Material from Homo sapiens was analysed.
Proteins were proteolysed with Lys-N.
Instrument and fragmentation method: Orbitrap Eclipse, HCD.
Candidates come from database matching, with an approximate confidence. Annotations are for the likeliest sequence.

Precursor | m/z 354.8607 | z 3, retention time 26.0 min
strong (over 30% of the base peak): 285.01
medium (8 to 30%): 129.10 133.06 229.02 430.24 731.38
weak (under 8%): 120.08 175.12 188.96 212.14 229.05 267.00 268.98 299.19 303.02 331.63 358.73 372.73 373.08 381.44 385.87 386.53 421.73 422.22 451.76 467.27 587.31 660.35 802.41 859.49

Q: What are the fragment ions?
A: 133.06 y(1); 299.19 b(5)++; 372.73 b(6)++; 430.24 b(7)++; 467.27 b(4)-NH3; 421.73 b(7)-NH3++; 120.08 immonium F

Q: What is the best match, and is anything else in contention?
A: KAQRLFDAN (0.99)